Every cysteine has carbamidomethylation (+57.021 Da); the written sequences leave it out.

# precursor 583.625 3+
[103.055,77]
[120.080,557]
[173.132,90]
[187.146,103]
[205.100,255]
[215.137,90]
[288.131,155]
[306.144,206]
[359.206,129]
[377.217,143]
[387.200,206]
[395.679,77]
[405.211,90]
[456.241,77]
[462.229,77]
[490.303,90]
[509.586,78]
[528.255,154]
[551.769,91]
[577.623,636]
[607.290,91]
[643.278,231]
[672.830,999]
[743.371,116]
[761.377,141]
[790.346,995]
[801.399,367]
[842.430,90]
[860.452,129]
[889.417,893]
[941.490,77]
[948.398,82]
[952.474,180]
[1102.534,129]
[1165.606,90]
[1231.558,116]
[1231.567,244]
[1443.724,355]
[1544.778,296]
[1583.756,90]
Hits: {"FGTVLENVVFDEHSR": "99%"}
Formula: C78H117N21O25
Calculated mass: 1747.8529 Da
Intensity explained: 84%
Cleavages seen: 11 of 14
Stretches of unproven order: E12-R15
Fragment ions: {"120.080": "Imm-F", "205.100": "b(2)", "288.131": "b(3)-H2O", "306.144": "b(3)", "377.217": "a(4)", "387.200": "b(4)-H2O", "395.679": "y(6)++", "405.211": "b(4)", "528.255": "y(4)", "551.769": "y(9)++", "577.623": "precursor-H2O+++", "607.290": "y(10)-H2O++", "643.278": "y(5)", "672.830": "y(11)++", "743.371": "b(7)-H2O", "761.377": "b(7)", "790.346": "y(6)", "801.399": "y(14)++", "842.430": "b(8)-H2O", "860.452": "b(8)", "889.417": "y(7)", "1102.534": "y(9)", "1231.567": "y(10)", "1443.724": "y(12)", "1544.778": "y(13)"}

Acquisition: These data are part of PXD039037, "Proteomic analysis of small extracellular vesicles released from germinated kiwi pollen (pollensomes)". Species of origin: Actinidia chinensis. The sample: material: extracellular vesicles from pollen; treatment: germinated pollen; medium: germination medium (10% sucrose, boric acid, calcium nitrate). The protease here was trypsin. These spectra were measured on TripleTOF 6600.